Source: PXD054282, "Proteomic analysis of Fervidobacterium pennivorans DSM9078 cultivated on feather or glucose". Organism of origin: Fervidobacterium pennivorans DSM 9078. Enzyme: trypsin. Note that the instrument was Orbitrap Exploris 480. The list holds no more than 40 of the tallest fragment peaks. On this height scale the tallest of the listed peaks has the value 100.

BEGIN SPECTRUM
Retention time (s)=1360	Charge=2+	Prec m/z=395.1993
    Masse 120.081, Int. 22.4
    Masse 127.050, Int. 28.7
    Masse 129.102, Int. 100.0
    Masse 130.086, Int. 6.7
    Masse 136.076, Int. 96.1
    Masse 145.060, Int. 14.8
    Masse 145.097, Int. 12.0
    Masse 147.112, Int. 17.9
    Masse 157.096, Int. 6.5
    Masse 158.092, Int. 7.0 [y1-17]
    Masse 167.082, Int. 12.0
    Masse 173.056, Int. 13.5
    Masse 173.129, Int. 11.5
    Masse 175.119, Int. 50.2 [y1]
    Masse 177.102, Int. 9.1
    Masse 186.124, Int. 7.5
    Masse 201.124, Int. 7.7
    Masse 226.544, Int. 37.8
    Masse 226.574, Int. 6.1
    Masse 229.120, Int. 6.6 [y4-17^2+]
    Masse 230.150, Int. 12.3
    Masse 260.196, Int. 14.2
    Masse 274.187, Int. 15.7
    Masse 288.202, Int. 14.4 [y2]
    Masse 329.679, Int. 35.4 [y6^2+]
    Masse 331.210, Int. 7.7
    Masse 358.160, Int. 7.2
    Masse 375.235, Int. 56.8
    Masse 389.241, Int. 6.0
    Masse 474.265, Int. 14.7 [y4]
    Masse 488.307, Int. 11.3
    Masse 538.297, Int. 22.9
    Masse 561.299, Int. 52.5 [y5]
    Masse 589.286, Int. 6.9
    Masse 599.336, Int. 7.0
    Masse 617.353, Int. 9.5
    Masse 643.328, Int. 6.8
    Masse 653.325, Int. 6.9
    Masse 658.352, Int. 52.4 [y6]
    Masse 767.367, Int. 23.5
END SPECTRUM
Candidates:
- MPSGELR - confident
Mods: none | Formula: C32H56N10O11S | Mass error: -1.3 ppm | Bonds covered: 5 of 6 | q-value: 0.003 | Organism: Fervidobacterium pennivorans | Observed mass: 788.384 Da | Residues the ladder does not order: G4-E5
Another precursor seems to contribute: ATKINDYTVR (3+), giving y2 274.19, y3 375.24, y4 538.30, y5 653.33, y6 767.37